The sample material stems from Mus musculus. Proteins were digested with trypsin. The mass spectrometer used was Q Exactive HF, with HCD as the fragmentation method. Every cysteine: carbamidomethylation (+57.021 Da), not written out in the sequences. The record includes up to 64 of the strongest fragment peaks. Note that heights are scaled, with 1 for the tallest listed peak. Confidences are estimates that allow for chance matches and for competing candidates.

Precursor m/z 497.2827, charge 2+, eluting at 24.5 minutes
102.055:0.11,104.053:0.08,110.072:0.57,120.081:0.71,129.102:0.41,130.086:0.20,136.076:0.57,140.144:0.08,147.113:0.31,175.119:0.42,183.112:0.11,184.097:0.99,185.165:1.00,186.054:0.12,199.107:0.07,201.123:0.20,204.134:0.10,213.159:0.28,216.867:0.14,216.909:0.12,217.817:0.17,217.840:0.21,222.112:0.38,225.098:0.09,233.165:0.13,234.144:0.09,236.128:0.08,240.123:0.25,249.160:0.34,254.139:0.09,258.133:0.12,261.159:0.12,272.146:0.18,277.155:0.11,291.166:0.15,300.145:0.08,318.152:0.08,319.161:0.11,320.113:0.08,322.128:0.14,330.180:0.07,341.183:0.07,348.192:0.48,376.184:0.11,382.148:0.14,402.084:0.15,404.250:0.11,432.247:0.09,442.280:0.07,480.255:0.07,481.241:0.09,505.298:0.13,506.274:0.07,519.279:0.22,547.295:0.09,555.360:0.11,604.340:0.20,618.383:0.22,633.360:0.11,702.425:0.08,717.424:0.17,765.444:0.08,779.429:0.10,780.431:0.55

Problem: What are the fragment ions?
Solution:
147.113,y1 +K
234.144,y2 +S
291.166,y3 +G
404.250,y4 +L
505.298,y5 +T
618.383,y6 +L
765.444,y7 +F
376.184,b2 +K[+100.0160]F
129.102,y1-H2O
130.086,y1-NH3
201.123,a1
348.192,a2
120.081,Imm-F

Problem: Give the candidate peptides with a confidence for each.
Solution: K[+100.0160]FLTLGSK
Certainty: near certain
Could also be: -

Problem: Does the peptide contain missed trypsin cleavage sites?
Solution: No, none.

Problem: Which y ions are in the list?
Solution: y1, y2, y3, y4, y5, y6 and y7.

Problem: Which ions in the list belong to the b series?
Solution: b2.